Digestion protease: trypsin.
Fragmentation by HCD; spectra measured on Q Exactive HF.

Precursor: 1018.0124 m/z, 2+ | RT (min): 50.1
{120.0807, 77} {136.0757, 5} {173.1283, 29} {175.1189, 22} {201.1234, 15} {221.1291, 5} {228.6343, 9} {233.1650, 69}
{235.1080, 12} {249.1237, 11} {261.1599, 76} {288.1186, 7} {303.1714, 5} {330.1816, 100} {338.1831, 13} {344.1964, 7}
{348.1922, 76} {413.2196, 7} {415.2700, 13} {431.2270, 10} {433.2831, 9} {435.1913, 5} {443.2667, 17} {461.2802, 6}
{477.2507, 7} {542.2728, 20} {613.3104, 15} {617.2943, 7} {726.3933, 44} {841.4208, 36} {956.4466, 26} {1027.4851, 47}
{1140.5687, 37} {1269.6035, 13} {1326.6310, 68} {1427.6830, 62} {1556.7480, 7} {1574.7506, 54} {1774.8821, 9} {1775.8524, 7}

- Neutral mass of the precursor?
  2034.010 Da, found by subtracting 1.00728 from the m/z and multiplying the difference by 2.

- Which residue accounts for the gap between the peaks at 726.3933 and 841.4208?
  A residue mass of 115.0269, that of aspartate (D), matches the observed gap of 115.0275.

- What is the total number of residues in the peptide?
  The peptide has 18 residues.

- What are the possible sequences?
  LFSIFTGELADDLAGFYR (confidence 99%)

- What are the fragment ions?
  * 330.18 = b3-H2O
* 120.08 = immonium F
* 261.16 = b2
* 348.19 = b3
* 233.17 = a2
* 1326.63 = y12
* 1427.68 = y13
* 1574.75 = y14
* 1027.49 = y9
* 726.39 = y6
* 1140.57 = y10
* 841.42 = y7
* 173.13 = int SI-CO
* 956.45 = y8
* 175.12 = y1
* 542.27 = y4
* 443.27 = b4-H2O
* 201.12 = int SI
* 613.31 = y5
* 1269.60 = y11
* 338.18 = y2
* 235.11 = int FS
* 249.12 = int FT
* 433.28 = a4
* 288.12 = int TGE
* 1556.75 = y14-H2O
* 461.28 = b4
* 221.13 = int FT-CO
* 136.08 = immonium Y
* 435.19 = int FTGE

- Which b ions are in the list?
  b2, b3 and b4.

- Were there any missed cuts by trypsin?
  Zero.

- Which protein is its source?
  Aminopeptidase Ey (ANPEP, O57579), residues 182 to 199.

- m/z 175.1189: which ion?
  The ion observed at m/z 175.1189 is y1. It represents the last residue (R), charge 1+.